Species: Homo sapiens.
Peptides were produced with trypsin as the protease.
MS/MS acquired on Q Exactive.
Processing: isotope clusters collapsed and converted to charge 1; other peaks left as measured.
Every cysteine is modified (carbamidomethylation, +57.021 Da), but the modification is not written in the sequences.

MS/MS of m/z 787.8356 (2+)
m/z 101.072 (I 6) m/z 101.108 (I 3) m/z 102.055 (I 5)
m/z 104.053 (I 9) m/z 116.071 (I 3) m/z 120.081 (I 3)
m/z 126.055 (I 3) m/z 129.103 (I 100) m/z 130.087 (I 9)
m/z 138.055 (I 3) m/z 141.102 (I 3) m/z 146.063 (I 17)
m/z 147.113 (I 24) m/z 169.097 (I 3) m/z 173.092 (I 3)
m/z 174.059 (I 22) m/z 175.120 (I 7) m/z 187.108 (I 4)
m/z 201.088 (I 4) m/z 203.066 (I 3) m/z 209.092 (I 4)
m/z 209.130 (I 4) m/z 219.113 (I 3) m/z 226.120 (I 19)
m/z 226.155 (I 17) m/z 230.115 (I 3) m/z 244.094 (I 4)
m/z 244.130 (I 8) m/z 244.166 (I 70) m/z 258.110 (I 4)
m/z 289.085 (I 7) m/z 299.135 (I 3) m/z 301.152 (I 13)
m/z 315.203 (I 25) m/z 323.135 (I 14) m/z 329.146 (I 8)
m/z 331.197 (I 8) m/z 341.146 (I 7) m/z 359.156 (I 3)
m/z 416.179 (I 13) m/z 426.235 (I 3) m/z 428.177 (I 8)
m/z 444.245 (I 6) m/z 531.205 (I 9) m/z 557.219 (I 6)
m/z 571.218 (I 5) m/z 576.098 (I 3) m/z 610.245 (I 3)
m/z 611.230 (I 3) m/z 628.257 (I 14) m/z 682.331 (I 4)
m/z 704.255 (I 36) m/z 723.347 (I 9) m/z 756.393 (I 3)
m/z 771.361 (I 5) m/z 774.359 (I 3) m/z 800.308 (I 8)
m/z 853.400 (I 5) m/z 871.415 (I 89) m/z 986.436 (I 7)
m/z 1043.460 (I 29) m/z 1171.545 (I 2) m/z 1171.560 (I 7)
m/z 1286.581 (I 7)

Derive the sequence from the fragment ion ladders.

A precursor at m/z 787.8356 with charge 2+ means a neutral mass of 1573.657 Da.

y series read C-terminus first; origin at water plus a proton (19.018):
y1 147.113: +128.095 = K
y2 244.166: +97.053 = P
y3 315.203: +71.037 = A
y4 444.245: +129.042 = E
y? 774.359: +330.114 = a stretch of undetermined residues
y? 871.415: +97.056 = P
y? 986.436: +115.021 = D
y? 1043.460: +57.024 = G
y? 1171.560: +128.100 = K
y? 1286.581: +115.021 = D
From the final y ion to the whole peptide (MH+): 288.08 = tentatively C(+57.02) + Q, order unknown

b-ion ladder, read starting at the N-terminus, from a single proton (1.007):
b1 174.059: +173.052 = M with the terminal +42.01
b2 289.085: +115.026 = D
b? 704.255: +415.170 = a stretch of undetermined residues

Partial sequence: (ac)-MDDKGDP<gap 330.114>EAPK.

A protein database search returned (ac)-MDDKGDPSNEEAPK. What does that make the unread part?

The gap of 330.114 is SNE, calculated 330.118.
Its calculated mass is 1573.657 Da, and the precursor gives 1573.657.

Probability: 99%
Labelled peaks: {"y1": 147.113, "y2": 244.166, "y3": 315.203, "y4": 444.245, "y7": 774.359, "y8": 871.415, "y9": 986.436, "y10": 1043.460, "y11": 1171.560, "y12": 1286.581, "b1": 174.059, "b2": 289.085, "b6": 704.255, "y1-H2O": 129.103, "y1-NH3": 130.087, "y2-H2O": 226.155, "y4-H2O": 426.235, "y8-H2O": 853.400, "b5-H2O": 571.218, "a1": 146.063, "int. AP-CO": 141.102, "int. AP": 169.097, "int. EA-CO": 173.092, "int. EA": 201.088, "int. NE": 244.094, "int. DK": 244.130, "int. PSN": 299.135, "int. DKG": 301.152, "int. DDK": 359.156, "int. DDKG": 416.179, "int. PSNE": 428.177, "int. PSNEE": 557.219, "int. PSNEEA": 628.257, "immonium K": 101.108, "immonium E": 102.055, "immonium M": 104.053}